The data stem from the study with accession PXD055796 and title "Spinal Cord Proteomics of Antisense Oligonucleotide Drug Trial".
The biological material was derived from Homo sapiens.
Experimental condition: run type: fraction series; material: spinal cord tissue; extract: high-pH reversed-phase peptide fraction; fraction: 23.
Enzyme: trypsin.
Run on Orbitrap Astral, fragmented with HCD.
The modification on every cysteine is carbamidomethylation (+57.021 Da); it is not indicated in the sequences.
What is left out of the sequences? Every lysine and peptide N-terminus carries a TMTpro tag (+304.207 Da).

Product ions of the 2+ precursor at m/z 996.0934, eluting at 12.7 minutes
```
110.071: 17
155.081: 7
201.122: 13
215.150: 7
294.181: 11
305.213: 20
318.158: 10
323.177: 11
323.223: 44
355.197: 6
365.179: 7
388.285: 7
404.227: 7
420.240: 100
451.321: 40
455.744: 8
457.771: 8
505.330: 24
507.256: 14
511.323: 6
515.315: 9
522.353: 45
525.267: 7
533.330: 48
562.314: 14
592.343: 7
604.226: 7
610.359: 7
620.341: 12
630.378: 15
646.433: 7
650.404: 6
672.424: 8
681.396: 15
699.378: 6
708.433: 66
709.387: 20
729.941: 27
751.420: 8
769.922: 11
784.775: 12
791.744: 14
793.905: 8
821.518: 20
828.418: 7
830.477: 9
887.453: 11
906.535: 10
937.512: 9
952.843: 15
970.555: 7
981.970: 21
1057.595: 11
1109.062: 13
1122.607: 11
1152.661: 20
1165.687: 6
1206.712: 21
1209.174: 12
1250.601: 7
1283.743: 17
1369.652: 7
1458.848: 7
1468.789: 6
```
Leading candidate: DLPPVSGSIIWAK (0.99)
Mods: only the fixed ones
Chemical formula: C81[13C]14H153N17[15N]4O24
Error: -1.3 ppm
Protein match: Cytoplasmic dynein 1 heavy chain 1 (DYNC1H1, Q14204)
Location: 640-652
Precursor neutral mass: 1990.172 Da
Residues whose order the peaks leave open: P4-V5, S6-G7
Peaks accounted for:
m/z 451.321: y1
m/z 522.353: y2
m/z 708.433: y3
m/z 821.518: y4
m/z 511.323: y6^2+
m/z 1165.687: y8
m/z 681.396: y10^2+
m/z 1458.848: y11
m/z 729.941: y11^2+
m/z 420.240: b1
m/z 533.330: b2
m/z 630.378: b3
m/z 970.555: b7
m/z 1057.595: b8
m/z 1283.743: b10
m/z 515.315: b2-18
m/z 1152.661: b9-18
m/z 505.330: a2
m/z 201.122: internal SI
m/z 294.181: internal PPV
m/z 525.267: internal PPVSGS
m/z 305.213: cleaved tag